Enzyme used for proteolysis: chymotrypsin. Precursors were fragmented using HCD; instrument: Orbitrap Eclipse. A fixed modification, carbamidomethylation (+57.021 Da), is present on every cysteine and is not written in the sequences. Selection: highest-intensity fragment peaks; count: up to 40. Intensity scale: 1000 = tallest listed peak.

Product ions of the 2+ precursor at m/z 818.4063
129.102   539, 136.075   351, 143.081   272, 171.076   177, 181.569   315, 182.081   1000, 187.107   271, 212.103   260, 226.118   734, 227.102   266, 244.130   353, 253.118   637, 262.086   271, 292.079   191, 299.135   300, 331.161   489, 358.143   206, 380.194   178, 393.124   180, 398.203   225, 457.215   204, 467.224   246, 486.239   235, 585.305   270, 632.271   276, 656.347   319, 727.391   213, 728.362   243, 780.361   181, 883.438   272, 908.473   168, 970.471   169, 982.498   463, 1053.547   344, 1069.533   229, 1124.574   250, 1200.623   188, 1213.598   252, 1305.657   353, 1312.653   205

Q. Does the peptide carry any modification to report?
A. The answer is no.

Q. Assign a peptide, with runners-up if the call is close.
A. GSVSPNSVKPEMVAAY
Match confidence: near certain

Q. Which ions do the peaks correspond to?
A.
mz,ion
136.075,immonium Y
143.081,internal AA
182.081,y1
187.107,internal SV
212.103,internal PN
226.118,b3-18
227.102,internal PE
244.130,b3
253.118,y2
299.135,internal SPN
331.161,b4
358.143,internal PEM
398.203,internal VSPN
457.215,internal PEMV
486.239,internal KPEM
728.362,b8
780.361,y7
908.473,y8
1213.598,b12
1305.657,y12
1312.653,b13

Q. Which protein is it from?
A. Neurochondrin (NCDN, Q9UBB6), residues 672 to 687.